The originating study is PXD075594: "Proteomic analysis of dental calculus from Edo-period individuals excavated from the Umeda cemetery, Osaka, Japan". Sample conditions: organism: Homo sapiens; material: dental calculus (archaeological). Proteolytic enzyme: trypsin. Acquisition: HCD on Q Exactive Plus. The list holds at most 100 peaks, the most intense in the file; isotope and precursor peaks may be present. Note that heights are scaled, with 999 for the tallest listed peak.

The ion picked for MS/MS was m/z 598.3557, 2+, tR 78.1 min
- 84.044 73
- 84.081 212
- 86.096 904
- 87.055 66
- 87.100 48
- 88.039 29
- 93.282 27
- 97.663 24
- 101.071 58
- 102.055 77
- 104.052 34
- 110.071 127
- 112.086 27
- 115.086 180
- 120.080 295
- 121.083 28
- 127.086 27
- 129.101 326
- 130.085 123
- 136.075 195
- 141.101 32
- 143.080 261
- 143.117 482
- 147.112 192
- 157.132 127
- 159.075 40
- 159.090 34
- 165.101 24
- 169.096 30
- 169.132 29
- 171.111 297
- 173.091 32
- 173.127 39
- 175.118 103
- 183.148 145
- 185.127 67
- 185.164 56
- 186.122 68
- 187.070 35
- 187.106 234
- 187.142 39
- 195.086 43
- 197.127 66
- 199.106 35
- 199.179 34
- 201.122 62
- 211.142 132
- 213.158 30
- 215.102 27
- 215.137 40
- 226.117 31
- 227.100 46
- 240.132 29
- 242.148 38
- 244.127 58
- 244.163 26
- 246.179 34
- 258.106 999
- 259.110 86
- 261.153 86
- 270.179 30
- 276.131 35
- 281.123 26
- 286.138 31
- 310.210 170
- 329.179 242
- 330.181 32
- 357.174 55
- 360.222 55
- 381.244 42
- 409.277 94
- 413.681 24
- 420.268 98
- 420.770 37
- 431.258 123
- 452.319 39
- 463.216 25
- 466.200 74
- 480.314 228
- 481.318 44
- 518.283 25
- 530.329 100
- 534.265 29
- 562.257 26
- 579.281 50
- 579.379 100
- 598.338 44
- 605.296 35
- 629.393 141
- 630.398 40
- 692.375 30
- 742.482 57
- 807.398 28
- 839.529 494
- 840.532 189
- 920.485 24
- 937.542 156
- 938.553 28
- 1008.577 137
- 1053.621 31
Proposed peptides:
1. AADVPIVVAVNK (firm)
Elemental formula: C54H94N14O16
Error: -0.3 ppm
Matched intensity: 57%
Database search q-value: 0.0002
Residues whose order the peaks leave open: none
Interpreted peaks: 258.106 [b3+]; 86.096 [immonium L/I]; 839.529 [y8+]; 129.101 [y1-H2O+]; 143.080 [b2+]; 329.179 [a4+]; 480.314 [int PIVVA]; 84.081 [immonium K-NH3]; 147.112 [y1+]; 840.532 [y8+ M+1]; 115.086 [a2+]; 310.210 [int VPI]; 629.393 [y6+]; 130.085 [y1-NH3+]; 431.258 [y4+]; 579.379 [int PIVVAV]; 530.329 [y5+]; 420.268 [y8++]; 409.277 [int VPIV]; 259.110 [b3+ M+1]; 261.153 [y2+]; 87.055 [immonium N]; 244.127 [y2-NH3+]; 742.482 [y7+]; 357.174 [b4+]; 360.222 [y3+]; 87.100 [immonium L/I M+1]; 481.318 [int PIVVA M+1]; 630.398 [y6+ M+1]; 420.770 [y8++ M+1]; 330.181 [a4+ M+1]; 1053.621 [y10+]; 286.138 [int ADV]; 270.179 [int VVA]; 88.039 [immonium D]